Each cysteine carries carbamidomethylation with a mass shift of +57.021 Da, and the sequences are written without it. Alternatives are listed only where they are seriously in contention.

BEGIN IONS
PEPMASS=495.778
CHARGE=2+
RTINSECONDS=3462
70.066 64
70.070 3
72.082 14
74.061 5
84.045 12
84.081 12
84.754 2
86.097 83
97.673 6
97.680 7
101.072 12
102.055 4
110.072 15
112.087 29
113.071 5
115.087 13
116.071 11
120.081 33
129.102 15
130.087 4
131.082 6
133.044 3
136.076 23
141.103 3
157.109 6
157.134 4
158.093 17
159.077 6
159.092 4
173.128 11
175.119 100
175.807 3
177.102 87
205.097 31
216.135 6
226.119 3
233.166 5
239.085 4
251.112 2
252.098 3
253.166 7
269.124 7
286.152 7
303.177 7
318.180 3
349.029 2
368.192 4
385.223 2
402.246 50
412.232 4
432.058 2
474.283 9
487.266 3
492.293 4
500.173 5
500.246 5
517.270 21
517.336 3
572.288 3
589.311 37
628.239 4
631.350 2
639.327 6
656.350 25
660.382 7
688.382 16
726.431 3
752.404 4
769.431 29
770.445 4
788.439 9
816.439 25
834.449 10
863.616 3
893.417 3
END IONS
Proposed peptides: {"GFLRDVQR": "99%"}
Modified residues: none
Chemical formula: C43H71N15O12
Monoisotopic mass: 989.5407 Da
Cleavages seen: 6 of 7
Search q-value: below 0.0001
Protein: Uncharacterized protein (LtaPh_3120300, A0A640KQ07)
Position in protein: 260-267
Species: Leishmania tarentolae
Residues the ladder does not order: G1-F2
Peak identities: 175.119 is y1 | 177.102 is a2 | 86.097 is immonium L/I | 402.246 is y3 | 589.311 is b5 | 120.081 is immonium F | 205.097 is b2 | 769.431 is y6-17 | 112.087 is immonium R-17 | 816.439 is b7 | 656.350 is y5-17 | 517.270 is y4 | 158.093 is y1-17 | 688.382 is b6 | 72.082 is immonium V | 84.045 is immonium Q-17 | 101.072 is immonium Q | 474.283 is b4 | 788.439 is a7 | 286.152 is y2-17 | 303.177 is y2 | 660.382 is a6 | 157.109 is y1-18 | 500.246 is y4-17 | 318.180 is b3 | 487.266 is prec-17^2 | 572.288 is b5-17 | 385.223 is y3-17

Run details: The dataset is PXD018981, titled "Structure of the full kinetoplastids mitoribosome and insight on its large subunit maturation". The study covers Leishmania tarentolae and Trypanosoma cruzi cruzi. Digestion of the proteins employed trypsin. Instrument: Q Exactive, HCD.